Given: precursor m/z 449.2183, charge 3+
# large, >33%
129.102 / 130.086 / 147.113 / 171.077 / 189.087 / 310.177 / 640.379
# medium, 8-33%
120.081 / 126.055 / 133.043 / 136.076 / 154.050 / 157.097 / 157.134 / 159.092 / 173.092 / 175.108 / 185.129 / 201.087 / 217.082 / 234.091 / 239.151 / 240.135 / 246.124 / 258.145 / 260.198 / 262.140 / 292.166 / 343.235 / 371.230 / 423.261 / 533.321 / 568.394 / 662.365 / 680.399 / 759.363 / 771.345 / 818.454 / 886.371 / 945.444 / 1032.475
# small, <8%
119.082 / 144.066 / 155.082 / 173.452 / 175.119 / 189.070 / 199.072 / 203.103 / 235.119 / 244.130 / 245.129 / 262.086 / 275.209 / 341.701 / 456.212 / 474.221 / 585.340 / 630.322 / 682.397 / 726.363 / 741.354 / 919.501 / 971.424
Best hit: LAESWERPDDK
How sure: almost certain
Formula: C58H88N16O21 | Monoisotopic mass: 1344.6310 Da | Bond coverage: 9 of 10 | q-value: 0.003 | Source protein: ABC transporter, substrate-binding protein, family 5 (oppA3, D5RBV3) | Position in protein: 85-95 | Taxon: Fusobacterium nucleatum | Neutral mass: 1344.633 Da | Cleavage: one end was not made by the enzyme
Assignments: y1-H2O+ = 129.10; y1-NH3+ = 130.09; y1+ = 147.11; a2+ = 157.13; imm W = 159.09; b2+ = 185.13; y3++ = 189.09; y2-H2O+ = 244.13; y2+ = 262.14; y4-H2O+ = 456.21; y4+ = 474.22; y5+ = 630.32; y6-H2O+ = 741.35; y6+ = 759.36; y7+ = 945.44; y8+ = 1032.48

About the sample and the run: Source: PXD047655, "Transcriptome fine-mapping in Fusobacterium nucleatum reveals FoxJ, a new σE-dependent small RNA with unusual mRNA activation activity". The sample is from Fusobacterium nucleatum subsp. nucleatum ATCC 23726. Recorded for this sample: strain: ATCC 23726; material: cells; genome: NZ_CP028109.1. Digestion: trypsin. Spectra were recorded on Orbitrap Fusion using HCD fragmentation.